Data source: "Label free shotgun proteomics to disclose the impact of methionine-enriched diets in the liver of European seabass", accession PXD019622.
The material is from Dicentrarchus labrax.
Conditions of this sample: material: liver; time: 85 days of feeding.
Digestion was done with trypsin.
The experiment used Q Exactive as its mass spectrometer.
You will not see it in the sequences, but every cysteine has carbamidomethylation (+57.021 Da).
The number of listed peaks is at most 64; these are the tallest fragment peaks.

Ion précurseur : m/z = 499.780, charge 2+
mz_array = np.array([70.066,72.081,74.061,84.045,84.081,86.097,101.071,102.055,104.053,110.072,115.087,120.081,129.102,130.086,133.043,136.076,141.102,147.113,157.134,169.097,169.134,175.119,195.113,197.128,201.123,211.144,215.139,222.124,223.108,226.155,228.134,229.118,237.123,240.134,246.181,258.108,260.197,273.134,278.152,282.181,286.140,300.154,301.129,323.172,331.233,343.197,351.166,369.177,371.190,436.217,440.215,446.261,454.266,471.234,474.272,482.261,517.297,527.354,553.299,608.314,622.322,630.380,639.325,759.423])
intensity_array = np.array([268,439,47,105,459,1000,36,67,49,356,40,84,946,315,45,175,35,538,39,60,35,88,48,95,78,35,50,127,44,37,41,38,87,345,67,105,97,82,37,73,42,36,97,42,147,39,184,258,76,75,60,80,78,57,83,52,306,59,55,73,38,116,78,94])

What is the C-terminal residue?
K (lysine).

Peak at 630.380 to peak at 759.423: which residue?
A gap of 129.043 fits glutamate (E), residue mass 129.043.

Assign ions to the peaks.
147.113 (y1 +K) | 260.197 (y2 +I) | 331.233 (y3 +A) | 446.261 (y4 +D) | 517.297 (y5 +A) | 630.380 (y6 +I) | 759.423 (y7 +E) | 240.134 (b2 +(pyro)-QK) | 369.177 (b3 +E) | 482.261 (b4 +I) | 553.299 (b5 +A) | 129.102 (y1-H2O) | 130.086 (y1-NH3) | 222.124 (b2-H2O) | 223.108 (b2-NH3) | 351.166 (b3-H2O) | 84.045 (a1) | 454.266 (a4) | 258.108 (internal ADA) | 300.154 (internal IAD) | 371.190 (internal IADA) | 84.081 (K-NH3 immonium) | 86.097 (L/I immonium) | 101.071 (Q immonium) | 102.055 (E immonium)

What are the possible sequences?
(pyro)-QKEIADAIK
Match confidence: 0.99

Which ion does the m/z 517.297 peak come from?
m/z 517.297: y5, the last 5 residues (ADAIK), charge 1+.

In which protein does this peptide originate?
Aldehyde dehydrogenase (aldh3a2b, A0A8C4D9G3), residues 41 to 49.

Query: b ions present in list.
b2, b3, b4 and b5.